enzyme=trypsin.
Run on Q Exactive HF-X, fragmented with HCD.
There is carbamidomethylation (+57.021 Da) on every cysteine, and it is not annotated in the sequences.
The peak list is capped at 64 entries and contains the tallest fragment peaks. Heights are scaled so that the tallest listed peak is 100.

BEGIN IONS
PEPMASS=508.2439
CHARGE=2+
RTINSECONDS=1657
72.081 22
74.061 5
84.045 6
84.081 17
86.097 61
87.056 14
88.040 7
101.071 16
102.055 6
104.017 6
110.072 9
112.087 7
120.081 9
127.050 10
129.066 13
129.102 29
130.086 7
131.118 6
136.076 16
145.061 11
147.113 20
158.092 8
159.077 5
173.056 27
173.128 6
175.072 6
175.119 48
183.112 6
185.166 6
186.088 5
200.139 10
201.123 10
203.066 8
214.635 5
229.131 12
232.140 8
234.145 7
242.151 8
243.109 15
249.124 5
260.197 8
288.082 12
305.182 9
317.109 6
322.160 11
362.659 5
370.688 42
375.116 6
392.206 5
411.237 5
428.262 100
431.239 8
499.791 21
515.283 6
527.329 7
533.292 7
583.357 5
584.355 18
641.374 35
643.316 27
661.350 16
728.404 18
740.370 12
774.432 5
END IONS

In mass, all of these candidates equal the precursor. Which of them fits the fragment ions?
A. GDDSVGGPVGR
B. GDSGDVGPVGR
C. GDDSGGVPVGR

Option C. Match counts for b and y ions: 8 for A, 6 for B and 10 for C.

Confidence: 0.99
Peaks accounted for: {"V immonium": 72.081, "D immonium": 88.040, "R-NH3 immonium": 112.087, "a2": 145.061, "y1-NH3": 158.092, "b2": 173.056, "y1": 175.119, "y2": 232.140, "b3": 288.082, "internal DSGG": 317.109, "b4": 375.116, "y4-NH3": 411.237, "y4": 428.262, "y5": 527.329, "y6": 584.355, "y7": 641.374, "y8": 728.404}